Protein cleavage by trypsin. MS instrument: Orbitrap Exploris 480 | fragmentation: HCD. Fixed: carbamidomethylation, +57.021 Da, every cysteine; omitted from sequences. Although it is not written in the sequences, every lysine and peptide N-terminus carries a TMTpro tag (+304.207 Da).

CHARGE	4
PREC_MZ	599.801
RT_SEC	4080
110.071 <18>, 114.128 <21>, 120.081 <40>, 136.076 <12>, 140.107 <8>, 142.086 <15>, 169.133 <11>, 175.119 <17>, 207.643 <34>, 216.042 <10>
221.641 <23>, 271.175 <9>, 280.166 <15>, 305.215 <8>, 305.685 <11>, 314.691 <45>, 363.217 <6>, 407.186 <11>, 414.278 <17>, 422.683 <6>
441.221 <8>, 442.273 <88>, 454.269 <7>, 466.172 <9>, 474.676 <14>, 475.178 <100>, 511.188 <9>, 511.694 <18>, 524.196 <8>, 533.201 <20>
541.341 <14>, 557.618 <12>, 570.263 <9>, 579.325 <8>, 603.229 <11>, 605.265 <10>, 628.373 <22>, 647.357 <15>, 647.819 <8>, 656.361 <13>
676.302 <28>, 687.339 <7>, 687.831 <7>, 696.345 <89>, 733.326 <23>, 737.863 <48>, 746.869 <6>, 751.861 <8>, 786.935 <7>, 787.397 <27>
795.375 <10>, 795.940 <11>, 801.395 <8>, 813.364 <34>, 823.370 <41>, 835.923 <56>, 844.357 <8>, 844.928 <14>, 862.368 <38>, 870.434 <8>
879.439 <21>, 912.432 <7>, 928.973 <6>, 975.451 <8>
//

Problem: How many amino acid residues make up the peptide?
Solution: It contains 17 residues.

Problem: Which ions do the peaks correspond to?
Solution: 696.345 (y11^2+); 442.273 (b1); 835.923 (y14-H3PO4^2+); 737.863 (y12-H3PO4^2+); 314.691 (b3^2+); 813.364 (y6); 787.397 (y13-H3PO4^2+); 221.641 (b1^2+); 628.373 (b3); 879.439 (y15-H3PO4^2+); 110.071 (H immonium); 175.119 (y1); 414.278 (a1); 541.341 (b2); 136.076 (Y immonium); 603.229 (y4); 305.685 (b3-H2O^2+); 407.186 (y6^2+); 216.042 (Y(ph) immonium); 271.175 (b2^2+); 305.215 (tag ion); 579.325 (int(PPREV)); 647.819 (y10^2+); 687.831 (y11-NH3^2+); 687.339 (y11-H2O^2+); 912.432 (y7); 454.269 (b6-H3PO4^2+); 363.217 (b4^2+); 928.973 (y16-H3PO4^2+)

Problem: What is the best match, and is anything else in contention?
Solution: HVSPVT(+79.97)PPREVPIY(+79.97)ANR
Probability: 99%

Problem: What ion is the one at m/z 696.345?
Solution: The ion y11^2+ accounts for m/z 696.345: the last 11 residues (PPREVPIYANR), charge 2+.

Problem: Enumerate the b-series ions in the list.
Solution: b1, b2, b3 and b4.

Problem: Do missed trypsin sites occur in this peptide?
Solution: Yes, 1; the enzyme did not cut after R9.